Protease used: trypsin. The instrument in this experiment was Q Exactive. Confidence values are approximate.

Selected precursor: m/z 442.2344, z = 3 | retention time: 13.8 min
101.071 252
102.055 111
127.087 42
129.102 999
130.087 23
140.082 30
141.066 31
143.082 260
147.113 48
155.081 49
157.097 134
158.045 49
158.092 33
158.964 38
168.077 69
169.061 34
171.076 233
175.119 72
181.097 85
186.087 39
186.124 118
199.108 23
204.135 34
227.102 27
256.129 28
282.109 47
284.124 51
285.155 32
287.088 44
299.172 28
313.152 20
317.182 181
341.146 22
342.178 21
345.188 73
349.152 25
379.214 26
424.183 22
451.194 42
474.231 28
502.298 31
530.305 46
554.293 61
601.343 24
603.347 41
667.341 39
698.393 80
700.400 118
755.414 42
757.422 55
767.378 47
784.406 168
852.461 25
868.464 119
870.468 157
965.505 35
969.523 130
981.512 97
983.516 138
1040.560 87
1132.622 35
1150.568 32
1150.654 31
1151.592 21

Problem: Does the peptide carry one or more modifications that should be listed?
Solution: Yes. On the peptide: oxidation on P5, oxidation on P6 and oxidation on P12.

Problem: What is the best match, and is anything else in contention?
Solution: GVQGP[Oxidation]P[Oxidation]GPTGKP[Oxidation]GK (90%)

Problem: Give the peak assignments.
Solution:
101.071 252 Imm-Q
102.055 111 ?
127.087 42 int GP-CO
129.102 999 a2
130.087 23 y1-NH3
140.082 30 ?
141.066 31 ?
143.082 260 int GP[Oxidation]-CO
147.113 48 y1
155.081 49 int GP
157.097 134 b2
158.045 49 ?
158.092 33 int QG-CO
158.964 38 ?
168.077 69 ?
169.061 34 ?
171.076 233 int GP[Oxidation]
175.119 72 ?
181.097 85 int PT-H2O
186.087 39 int QG
186.124 118 y2-H2O
199.108 23 int PT
204.135 34 y2
227.102 27 int P[Oxidation]P[Oxidation]
256.129 28 int GPT
282.109 47 ?
284.124 51 int GP[Oxidation]P[Oxidation]
285.155 32 b3
287.088 44 ?
299.172 28 y3-H2O
313.152 20 int GPTG
317.182 181 y3
341.146 22 int GP[Oxidation]P[Oxidation]G
342.178 21 b4
345.188 73 ?
349.152 25 ?
379.214 26 y8^2
424.183 22 ?
451.194 42 ?
474.231 28 ?
502.298 31 y5
530.305 46 ?
554.293 61 int P[Oxidation]GPTGK
601.343 24 ?
603.347 41 y6
667.341 39 ?
698.393 80 ?
700.400 118 y7
755.414 42 ?
757.422 55 y8
767.378 47 ?
784.406 168 ?
852.461 25 y9-H2O
868.464 119 ?
870.468 157 y9
965.505 35 y10-H2O
969.523 130 ?
981.512 97 ?
983.516 138 y10
1040.560 87 ?
1132.622 35 ?
1150.568 32 ?
1150.654 31 ?
1151.592 21 ?

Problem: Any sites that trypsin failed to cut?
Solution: None were missed.

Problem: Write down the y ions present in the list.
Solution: y1, y2, y3, y5, y6, y7, y8, y9 and y10.

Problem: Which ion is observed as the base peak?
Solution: Peak at m/z 129.102, assigned a2: the first 2 residues (GV), charge 1+, minus CO.

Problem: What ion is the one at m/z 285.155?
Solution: The m/z 285.155 peak is b3, meaning the first 3 residues (GVQ), charge 1+.